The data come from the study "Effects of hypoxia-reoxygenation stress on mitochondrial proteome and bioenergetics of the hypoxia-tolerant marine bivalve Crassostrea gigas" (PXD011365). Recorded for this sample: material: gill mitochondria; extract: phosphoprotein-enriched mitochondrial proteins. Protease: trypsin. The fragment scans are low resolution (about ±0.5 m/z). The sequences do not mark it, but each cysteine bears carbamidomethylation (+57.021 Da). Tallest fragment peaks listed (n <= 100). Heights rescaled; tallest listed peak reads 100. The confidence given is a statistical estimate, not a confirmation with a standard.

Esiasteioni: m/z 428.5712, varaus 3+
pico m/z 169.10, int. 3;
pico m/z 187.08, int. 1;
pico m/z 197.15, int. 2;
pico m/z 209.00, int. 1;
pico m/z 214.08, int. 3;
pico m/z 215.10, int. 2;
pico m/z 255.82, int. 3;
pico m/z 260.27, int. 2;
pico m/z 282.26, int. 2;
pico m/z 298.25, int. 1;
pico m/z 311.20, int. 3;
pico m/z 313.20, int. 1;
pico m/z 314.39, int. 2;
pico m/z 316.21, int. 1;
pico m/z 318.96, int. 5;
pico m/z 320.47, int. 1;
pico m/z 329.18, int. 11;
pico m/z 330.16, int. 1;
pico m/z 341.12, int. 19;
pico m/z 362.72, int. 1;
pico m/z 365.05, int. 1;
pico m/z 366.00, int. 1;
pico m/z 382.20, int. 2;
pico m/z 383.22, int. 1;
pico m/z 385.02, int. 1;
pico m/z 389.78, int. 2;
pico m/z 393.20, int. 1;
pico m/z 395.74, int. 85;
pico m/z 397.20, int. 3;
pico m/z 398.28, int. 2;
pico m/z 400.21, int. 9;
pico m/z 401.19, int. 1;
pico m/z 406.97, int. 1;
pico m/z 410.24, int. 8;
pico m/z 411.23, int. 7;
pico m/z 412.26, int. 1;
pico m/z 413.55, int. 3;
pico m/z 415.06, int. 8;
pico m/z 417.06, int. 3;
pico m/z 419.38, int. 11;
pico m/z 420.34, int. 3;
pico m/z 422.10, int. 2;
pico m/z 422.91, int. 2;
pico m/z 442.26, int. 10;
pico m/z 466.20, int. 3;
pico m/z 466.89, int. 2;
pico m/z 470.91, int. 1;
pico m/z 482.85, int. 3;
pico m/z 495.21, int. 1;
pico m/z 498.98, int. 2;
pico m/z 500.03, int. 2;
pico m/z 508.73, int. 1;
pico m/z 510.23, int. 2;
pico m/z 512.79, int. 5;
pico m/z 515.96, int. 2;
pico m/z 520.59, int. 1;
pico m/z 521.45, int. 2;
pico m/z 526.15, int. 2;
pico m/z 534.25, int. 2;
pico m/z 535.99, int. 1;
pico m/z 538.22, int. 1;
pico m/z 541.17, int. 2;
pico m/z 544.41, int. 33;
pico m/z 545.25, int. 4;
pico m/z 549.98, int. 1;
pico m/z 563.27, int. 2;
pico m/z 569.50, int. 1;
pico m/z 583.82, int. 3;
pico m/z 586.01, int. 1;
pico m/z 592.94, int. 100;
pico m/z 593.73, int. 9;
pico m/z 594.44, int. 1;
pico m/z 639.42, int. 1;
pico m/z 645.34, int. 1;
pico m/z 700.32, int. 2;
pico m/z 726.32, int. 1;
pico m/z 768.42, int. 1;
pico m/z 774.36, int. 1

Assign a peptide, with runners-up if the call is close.
VPGVYEELHLK, almost certain, 99%

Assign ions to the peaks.
m/z 169.10: a2
m/z 197.15: b2
m/z 255.82: y4^2
m/z 260.27: y2
m/z 395.74: y10^3
m/z 397.20: y3
m/z 466.20: y7^2
m/z 510.23: y4
m/z 512.79: b9^2
m/z 544.41: y9^2
m/z 592.94: y10^2

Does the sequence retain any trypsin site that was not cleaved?
Zero missed sites.